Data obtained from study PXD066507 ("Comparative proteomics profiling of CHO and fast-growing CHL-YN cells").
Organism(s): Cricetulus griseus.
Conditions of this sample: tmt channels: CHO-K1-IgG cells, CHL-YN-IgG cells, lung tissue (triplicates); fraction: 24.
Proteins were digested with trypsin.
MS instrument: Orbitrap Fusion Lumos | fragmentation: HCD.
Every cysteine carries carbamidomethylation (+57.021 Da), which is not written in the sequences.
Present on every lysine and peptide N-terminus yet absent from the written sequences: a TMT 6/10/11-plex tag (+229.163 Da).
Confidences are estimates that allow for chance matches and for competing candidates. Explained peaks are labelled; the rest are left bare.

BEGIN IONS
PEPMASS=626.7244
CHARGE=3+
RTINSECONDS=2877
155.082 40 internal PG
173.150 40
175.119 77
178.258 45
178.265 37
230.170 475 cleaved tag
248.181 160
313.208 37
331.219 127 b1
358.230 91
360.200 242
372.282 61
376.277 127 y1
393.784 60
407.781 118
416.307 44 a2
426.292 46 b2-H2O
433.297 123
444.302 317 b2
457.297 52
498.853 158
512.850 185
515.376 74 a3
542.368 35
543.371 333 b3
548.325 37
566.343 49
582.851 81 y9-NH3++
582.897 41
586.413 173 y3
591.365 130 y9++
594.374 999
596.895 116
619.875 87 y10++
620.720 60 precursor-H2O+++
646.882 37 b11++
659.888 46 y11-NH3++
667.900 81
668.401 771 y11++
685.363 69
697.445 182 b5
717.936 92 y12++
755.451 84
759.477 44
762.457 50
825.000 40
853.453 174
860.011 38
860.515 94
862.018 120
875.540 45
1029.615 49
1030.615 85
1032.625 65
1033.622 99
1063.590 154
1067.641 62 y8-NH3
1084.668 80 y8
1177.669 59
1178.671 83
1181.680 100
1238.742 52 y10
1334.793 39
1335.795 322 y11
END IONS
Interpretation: TLVPGPPGSTRPLK
Estimated confidence: 99%
Other contenders: n/a
PTMs: only the fixed ones; Chemical formula: C80[13C]8H150N20[15N]2O22; Precursor error: +0.5 ppm; Share of listed intensity explained: 46%; Bonds covered: 8 of 13; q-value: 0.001; Source protein: peptidylprolyl isomerase (Fkbp8, G3H495); Protein positions: 98-111; Protein's organism: Cricetulus griseus; Observed mass: 1877.151 Da; Order taken from the database: P7-R11, P12-L13